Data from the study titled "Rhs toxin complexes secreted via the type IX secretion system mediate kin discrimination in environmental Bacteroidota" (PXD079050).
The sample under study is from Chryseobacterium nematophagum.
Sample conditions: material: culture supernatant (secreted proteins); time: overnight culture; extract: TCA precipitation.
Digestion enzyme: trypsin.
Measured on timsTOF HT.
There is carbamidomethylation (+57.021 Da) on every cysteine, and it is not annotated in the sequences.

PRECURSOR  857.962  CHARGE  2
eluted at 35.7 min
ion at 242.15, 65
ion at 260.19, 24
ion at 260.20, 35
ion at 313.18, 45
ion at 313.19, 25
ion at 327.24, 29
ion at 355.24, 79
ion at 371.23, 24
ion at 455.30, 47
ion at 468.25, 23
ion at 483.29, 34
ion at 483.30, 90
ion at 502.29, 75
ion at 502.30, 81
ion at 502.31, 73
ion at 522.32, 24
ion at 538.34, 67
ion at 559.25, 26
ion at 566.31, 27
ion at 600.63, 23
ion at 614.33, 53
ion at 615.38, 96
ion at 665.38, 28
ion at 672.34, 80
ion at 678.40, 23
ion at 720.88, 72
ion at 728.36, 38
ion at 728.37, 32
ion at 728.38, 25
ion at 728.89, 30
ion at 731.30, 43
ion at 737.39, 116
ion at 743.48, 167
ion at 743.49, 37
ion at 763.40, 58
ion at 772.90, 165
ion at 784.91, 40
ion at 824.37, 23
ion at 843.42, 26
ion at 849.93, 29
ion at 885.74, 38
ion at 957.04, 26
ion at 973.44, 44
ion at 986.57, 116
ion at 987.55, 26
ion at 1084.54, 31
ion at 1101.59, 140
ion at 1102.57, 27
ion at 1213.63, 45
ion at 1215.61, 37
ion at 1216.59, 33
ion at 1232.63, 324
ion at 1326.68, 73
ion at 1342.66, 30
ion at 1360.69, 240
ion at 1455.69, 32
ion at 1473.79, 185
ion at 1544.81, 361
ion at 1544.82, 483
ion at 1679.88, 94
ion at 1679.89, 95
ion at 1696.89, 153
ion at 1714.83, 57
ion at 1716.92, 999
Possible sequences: {"GIALQMDNEKINQIK": 0.99}
Modifications: none; Elemental formula: C73H127N21O24S; Monoisotopic mass: 1713.9084 Da; Bonds covered: 12 of 14; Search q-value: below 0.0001; Neutral mass: 1713.909 Da
Ion assignments: 242.15 [b3], 260.19 [y2], 313.19 [ALQ internal], 327.24 [a4], 355.24 [b4], 371.23 [y3-NH3], 455.30 [a5], 483.29 [b5], 502.30 [y4], 614.33 [b6], 615.38 [y5], 672.34 [y11-NH3 2+], 728.37 [b13 2+], 728.38 [y12-H2O 2+], 728.89 [y12-NH3 2+], 737.39 [y12 2+], 743.48 [y6], 772.90 [y13 2+], 784.91 [b14 2+], 843.42 [b8], 986.57 [y8], 1084.54 [y9-NH3], 1101.59 [y9], 1213.63 [b11], 1215.61 [y10-NH3], 1232.63 [y10], 1342.66 [y11-H2O], 1360.69 [y11], 1473.79 [y12], 1544.81 [y13]